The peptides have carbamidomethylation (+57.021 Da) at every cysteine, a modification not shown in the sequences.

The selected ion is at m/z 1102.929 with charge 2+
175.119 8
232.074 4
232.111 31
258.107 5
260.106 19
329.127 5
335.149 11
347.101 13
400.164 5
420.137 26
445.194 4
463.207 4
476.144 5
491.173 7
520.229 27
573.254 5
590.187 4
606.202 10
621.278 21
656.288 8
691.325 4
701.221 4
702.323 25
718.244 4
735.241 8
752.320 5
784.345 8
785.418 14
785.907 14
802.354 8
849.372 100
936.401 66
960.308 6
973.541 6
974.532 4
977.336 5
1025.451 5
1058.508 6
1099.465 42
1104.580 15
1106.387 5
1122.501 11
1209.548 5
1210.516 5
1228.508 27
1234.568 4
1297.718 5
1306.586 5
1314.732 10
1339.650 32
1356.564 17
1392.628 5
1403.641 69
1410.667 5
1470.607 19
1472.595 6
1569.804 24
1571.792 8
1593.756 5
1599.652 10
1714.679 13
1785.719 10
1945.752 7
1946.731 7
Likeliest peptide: CVCADENQEYSPMTGQCR
Posterior probability: 0.99
Next best: none close
PTMs: only the fixed ones
Elemental formula: C85H133N27O34S4
Theoretical neutral mass: 2203.8391 Da
Explained intensity: 60%
Bond coverage: 16 of 17
Residues whose order the peaks leave open: C1-V2
Peak labels:
175.12	y1 +R
335.15	y2 +C
463.21	y3 +Q
520.23	y4 +G
621.28	y5 +T
752.32	y6 +M
849.37	y7 +P
936.40	y8 +S
1099.47	y9 +Y
1228.51	y10 +E
1356.56	y11 +Q
1470.61	y12 +N
1599.65	y13 +E
1714.68	y14 +D
1785.72	y15 +A
1945.75	y16 +C
260.11	b2 +CV
420.14	b3 +C
491.17	b4 +A
606.20	b5 +D
735.24	b6 +E
977.34	b8 +NQ
1106.39	b9 +E
445.19	y3-H2O
232.11	a2
232.07	int. CA
258.11	int. QE
347.10	int. CAD
476.14	int. CADE

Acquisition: Material from Homo sapiens was analysed. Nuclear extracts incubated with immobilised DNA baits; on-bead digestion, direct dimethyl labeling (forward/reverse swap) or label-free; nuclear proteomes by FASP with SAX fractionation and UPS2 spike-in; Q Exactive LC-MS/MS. Tandem mass spectra were obtained by HCD.